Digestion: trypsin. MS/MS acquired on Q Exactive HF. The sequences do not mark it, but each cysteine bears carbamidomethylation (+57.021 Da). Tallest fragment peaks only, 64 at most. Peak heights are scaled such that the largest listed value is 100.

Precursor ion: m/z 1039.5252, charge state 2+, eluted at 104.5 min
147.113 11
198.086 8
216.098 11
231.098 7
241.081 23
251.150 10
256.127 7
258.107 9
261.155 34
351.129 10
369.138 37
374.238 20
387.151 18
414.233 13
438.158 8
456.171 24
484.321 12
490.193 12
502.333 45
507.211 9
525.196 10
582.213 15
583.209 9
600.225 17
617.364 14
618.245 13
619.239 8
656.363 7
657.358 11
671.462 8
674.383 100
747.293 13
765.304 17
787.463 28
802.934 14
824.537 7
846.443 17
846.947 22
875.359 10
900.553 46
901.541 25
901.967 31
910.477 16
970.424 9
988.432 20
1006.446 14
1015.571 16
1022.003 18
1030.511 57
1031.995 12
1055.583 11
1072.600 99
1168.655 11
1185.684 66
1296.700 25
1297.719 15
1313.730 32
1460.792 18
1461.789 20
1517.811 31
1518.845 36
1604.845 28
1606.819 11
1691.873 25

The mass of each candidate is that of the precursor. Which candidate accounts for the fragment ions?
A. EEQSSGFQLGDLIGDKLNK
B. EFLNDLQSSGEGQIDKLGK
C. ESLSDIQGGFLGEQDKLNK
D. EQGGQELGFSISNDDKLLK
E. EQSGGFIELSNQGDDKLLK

The answer is EEQSSGFQLGDLIGDKLNK, option A. Counting the matched b and y ions gives 23 for A, 1 for B, 5 for C, 2 for D and 2 for E.

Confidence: 99%
Peak identities:
147.113  y1
261.155  y2
374.238  y3
502.333  y4
617.364  y5
674.383  y6
787.463  y7
900.553  y8
1015.571  y9
1072.600  y10
1185.684  y11
1313.730  y12
1460.792  y13
1517.811  y14
1604.845  y15
802.934  y15 2+
1691.873  y16
846.443  y16 2+
910.477  y17 2+
387.151  b3
618.245  b6
765.304  b7
1006.446  b9
484.321  y4-H2O
656.363  y6-H2O
657.358  y6-NH3
1055.583  y10-NH3
1168.655  y11-NH3
1296.700  y12-NH3
901.967  y17-NH3 2+
241.081  b2-H2O
369.138  b3-H2O
456.171  b4-H2O
600.225  b6-H2O
747.293  b7-H2O
875.359  b8-H2O
988.432  b9-H2O
231.098  a2
1030.511  p-H2O 2+
198.086  internal-QS-H2O
216.098  internal-QS
258.107  internal-EQ
414.233  internal-IGDK
846.947  y16 2+ isotope
1461.789  y13 isotope